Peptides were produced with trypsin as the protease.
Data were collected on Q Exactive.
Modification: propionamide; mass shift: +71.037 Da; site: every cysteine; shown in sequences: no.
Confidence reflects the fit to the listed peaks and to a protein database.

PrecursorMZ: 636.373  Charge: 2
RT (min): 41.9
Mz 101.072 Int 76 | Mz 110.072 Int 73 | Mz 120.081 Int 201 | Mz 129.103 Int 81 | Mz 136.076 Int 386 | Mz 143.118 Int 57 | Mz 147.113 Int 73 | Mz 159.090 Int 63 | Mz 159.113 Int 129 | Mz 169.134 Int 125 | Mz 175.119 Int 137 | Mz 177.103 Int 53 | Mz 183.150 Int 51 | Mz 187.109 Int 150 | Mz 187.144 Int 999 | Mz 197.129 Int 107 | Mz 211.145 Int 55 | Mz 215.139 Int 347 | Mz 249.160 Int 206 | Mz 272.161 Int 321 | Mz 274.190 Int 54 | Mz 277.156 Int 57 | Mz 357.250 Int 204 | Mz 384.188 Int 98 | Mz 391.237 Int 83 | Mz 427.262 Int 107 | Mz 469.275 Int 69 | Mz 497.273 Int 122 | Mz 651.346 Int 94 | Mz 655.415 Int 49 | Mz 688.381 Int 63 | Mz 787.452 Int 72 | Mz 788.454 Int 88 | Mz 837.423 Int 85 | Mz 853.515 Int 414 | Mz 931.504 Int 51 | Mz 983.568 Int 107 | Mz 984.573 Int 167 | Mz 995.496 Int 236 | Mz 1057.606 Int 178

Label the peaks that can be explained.
y(1) +K = 147.113, y(3) +PL = 357.250, y(6) +ANL = 655.415, y(8) +PT = 853.515, y(8)^2 = 427.262, y(10) +GF = 1057.606, b(2) +TI = 215.139, b(3) +G = 272.161, y(1)-H2O = 129.103, b(2)-H2O = 197.129, a(2) = 187.144, internal LP-CO = 183.150, internal LP = 211.145, internal PTAN = 384.188, internal PTANL = 497.273, Imm-F = 120.081

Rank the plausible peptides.
TIGFPTANLPLK
Posterior probability: 99%
Could also be: none

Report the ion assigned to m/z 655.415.
The peak at m/z 655.415 comes from y(6), that is, the last 6 residues (ANLPLK), charge 1+.

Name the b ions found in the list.
b2 and b3.

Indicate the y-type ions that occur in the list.
y1, y3, y6, y8 and y10.

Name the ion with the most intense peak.
For m/z 187.144, the assignment is a(2): the first 2 residues (TI), charge 1+, minus CO.